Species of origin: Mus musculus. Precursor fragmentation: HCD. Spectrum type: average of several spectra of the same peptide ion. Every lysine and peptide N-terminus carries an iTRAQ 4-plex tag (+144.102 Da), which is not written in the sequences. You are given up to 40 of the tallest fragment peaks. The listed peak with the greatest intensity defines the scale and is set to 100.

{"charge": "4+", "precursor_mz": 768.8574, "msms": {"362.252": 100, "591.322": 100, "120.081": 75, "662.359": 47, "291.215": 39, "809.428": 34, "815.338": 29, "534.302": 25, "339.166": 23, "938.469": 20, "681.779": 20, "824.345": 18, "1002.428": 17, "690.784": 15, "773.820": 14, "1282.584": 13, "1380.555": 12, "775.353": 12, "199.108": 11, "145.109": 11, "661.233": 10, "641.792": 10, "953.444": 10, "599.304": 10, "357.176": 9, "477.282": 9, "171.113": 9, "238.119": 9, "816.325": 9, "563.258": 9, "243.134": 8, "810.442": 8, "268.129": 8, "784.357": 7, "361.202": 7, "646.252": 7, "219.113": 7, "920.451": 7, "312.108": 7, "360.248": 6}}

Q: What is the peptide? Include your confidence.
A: S[Phospho]FSDEREFSAPSTPTGTLEFAGGDAK [0.90] / SFS[Phospho]DEREFSAPSTPTGTLEFAGGDAK [0.10]
Same sequence; the site is what is uncertain.

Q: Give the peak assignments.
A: y2 362.252 | y5 591.322 | imm F 120.081 | y6 662.359 | y1 291.215 | y7 809.428 | y4 534.302 | y8 938.469 | b10-H2O(2+) 681.779 | b13-H2O(2+) 824.345 | b17-H2O(2+) 1002.428 | b10(2+) 690.784 | b12-H2O(2+) 773.820 | b10-H3PO4 1282.584 | b10 1380.555 | internal-TP 199.108 | cleaved tag 145.109 | b4 661.233 | b10-H3PO4(2+) 641.792 | internal-PTGTLE 599.304 | internal-APST 357.176 | y3 477.282 | internal-TP-CO 171.113 | b4-H3PO4 563.258 | internal-LE 243.134 | y7 13C 810.442 | b13-H3PO4(2+) 784.357 | b2-H3PO4 361.202 | internal-FA 219.113 | b1 312.108